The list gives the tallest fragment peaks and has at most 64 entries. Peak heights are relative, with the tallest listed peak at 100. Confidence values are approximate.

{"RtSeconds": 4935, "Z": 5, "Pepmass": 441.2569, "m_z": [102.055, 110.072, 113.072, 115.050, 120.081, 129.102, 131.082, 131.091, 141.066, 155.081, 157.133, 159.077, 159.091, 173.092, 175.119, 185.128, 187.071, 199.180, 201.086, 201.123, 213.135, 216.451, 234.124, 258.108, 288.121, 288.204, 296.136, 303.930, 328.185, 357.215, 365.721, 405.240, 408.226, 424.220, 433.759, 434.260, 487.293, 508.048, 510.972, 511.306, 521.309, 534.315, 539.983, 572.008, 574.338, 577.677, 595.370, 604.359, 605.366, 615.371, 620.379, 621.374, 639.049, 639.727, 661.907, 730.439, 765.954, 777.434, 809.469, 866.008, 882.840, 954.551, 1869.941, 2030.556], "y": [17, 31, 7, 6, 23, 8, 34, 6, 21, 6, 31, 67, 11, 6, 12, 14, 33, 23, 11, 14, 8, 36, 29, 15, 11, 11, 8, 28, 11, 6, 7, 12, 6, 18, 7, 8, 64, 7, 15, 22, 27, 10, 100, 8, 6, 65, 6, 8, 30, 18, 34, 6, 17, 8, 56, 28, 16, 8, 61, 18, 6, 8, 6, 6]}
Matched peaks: y1 (175.119), y2 (288.204), y3 2+ (213.135), y5 (595.370), y8 (954.551), y10 2+ (605.366), y11 2+ (661.907), y12 2+ (730.439), y12 3+ (487.293), y13 2+ (765.954), y13 3+ (510.972), y14 2+ (809.469), y14 3+ (539.983), y15 2+ (866.008), y15 3+ (577.677), y16 3+ (615.371), y17 3+ (639.049), b2 (159.077), b3 (288.121), b2-H2O (141.066), a2 (131.082), int(AL-CO) (157.133), int(EA-CO) (173.092), int(AL) (185.128), int(GE) (187.071), int(EA) (201.086), int(IS) (201.123), int(GEA) (258.108), int(SAH) (296.136), Imm-E (102.055), Imm-H (110.072), y13 3+ 13C (511.306)
Peptide: TGEALISAHLVRPYVGIHLR
Probability: 99%
Molecular formula: C100H164N30O26
Calculated monoisotopic mass: 2201.2433 Da
Error: +2.2 ppm
Intensity explained: 69%
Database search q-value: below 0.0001
Protein: GDP-fucose protein O-fucosyltransferase 1 (Pofut1, Q91ZW2)
Protein positions: 226-245
Species: Mus musculus
Order taken from the database: T1-G2, V11-R12, P13-V15, G16-I17

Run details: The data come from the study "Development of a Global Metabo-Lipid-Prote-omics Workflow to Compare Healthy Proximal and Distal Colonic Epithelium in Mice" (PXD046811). Organism: Mus musculus. Experimental condition: genotype: wild type; health: healthy. The peptides result from digestion with trypsin. Run on Q Exactive HF-X, fragmented with HCD.